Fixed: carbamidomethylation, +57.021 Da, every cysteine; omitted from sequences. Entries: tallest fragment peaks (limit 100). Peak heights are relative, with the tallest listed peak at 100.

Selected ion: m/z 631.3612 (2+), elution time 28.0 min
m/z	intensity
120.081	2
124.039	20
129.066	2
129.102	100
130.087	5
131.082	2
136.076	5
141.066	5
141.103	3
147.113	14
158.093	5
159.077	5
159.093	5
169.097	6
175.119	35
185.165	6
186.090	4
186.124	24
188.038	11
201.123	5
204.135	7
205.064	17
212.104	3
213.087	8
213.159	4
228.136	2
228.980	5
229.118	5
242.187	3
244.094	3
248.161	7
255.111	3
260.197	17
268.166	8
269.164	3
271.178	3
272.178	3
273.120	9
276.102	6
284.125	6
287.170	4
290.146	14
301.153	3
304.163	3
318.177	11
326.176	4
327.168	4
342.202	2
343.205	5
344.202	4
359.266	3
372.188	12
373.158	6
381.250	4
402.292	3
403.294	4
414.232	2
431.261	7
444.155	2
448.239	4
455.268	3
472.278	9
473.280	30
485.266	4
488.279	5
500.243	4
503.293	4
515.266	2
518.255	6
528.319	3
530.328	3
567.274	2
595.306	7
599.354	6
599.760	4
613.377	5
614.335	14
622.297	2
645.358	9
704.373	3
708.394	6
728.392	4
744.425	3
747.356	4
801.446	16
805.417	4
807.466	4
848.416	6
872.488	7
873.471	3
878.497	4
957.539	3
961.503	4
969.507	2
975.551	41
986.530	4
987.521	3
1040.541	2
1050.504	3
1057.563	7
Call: TGKPAVIFAETK (0.99)
Modifications: none
Mass error: +0.0 ppm
Matched intensity: 30%
Bond coverage: 9 of 11
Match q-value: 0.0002
Precursor neutral mass: 1260.708 Da
Peak annotations: 129.102 (y1-H2O), 975.551 (y9), 147.113 (y1), 248.161 (y2), 595.306 (y5), 708.394 (y6), 159.077 (b2), 141.066 (b2-H2O), 130.087 (y1-NH3), 488.279 (y9++), 287.170 (b3), 807.466 (y7), 448.239 (y4), 878.497 (y8), 957.539 (y9-H2O), 269.164 (b3-H2O), 120.081 (imm(F)), 131.082 (a2)

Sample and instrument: Sample conditions: organism: Metallosphaera javensis; material: whole cells; treatment: none (host monoculture). The peptides result from digestion with trypsin. How were the spectra acquired? On Orbitrap Exploris 480, using HCD.